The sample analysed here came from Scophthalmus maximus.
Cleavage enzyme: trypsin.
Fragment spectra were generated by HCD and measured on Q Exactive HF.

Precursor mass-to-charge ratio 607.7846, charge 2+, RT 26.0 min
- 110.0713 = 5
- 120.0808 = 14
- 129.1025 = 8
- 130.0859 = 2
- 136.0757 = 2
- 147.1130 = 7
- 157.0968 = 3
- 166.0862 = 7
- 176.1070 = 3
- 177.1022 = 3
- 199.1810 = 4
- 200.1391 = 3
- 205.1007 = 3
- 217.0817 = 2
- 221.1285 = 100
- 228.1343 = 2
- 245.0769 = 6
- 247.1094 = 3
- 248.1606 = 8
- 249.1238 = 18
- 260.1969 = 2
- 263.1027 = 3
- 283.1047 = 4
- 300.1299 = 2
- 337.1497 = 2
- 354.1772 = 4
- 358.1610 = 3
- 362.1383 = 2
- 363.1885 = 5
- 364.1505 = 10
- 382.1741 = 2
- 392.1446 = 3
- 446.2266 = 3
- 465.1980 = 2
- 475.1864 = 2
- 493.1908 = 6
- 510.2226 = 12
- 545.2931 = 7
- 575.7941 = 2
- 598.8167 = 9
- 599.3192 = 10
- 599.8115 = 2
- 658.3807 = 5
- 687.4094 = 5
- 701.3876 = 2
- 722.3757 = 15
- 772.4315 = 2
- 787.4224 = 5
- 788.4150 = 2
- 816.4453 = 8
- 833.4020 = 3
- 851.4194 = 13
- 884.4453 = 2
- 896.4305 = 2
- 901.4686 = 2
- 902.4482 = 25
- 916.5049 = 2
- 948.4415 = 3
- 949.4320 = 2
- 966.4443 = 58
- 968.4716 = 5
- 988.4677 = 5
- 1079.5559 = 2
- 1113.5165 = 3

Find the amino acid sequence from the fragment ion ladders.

The precursor ion (m/z 607.7846, charge 2+) has a neutral mass of 1213.555 Da.

From the C-terminus, the y series, with water plus one proton (19.018) as its origin:
y1 147.1130: +128.0952 = K
y2 248.1606: +101.0476 = T
y3 363.1885: +115.0279 = D
y4 510.2226: +147.0341 = M(+15.99)
y6 722.3757: +212.1531 = possibly L/I + V (order not shown)
y7 851.4194: +129.0437 = E
y8 966.4443: +115.0249 = D
y9 1113.5165: +147.0722 = F
The last y ion falls 101.05 short of MH+, which corresponds to T

Here is the b series, read from the N-terminus and starting from a proton (1.007):
b2 249.1238: +248.1165 = possibly F + T (order not shown)
b3 364.1505: +115.0267 = D
b4 493.1908: +129.0403 = E

So far the sequence reads TFDE<212.1531>M[Oxidation]DTK, with masses in place of the unread parts.

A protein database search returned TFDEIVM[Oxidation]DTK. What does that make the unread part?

212.1531: IV, 212.152 by calculation
Its calculated mass is 1213.554 Da, and the precursor gives 1213.555.

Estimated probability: 0.99
Identified fragments:
120.0808 imm(F)
129.1025 y1-H2O
130.0859 y1-NH3
147.1130 y1
217.0817 internal DT
221.1285 a2
245.0769 internal DE
247.1094 internal VM[Oxidation]
248.1606 y2
249.1238 b2
263.1027 internal FD
358.1610 internal DEI
362.1383 internal VM[Oxidation]D
363.1885 y3
364.1505 b3
392.1446 internal FDE
446.2266 y4-CH4SO
465.1980 a4
475.1864 b4-H2O
493.1908 b4
510.2226 y4
545.2931 y5-CH4SO
658.3807 y6-CH4SO
722.3757 y6
787.4224 y7-CH4SO
833.4020 y7-H2O
851.4194 y7
902.4482 y8-CH4SO
948.4415 y8-H2O
966.4443 y8
1113.5165 y9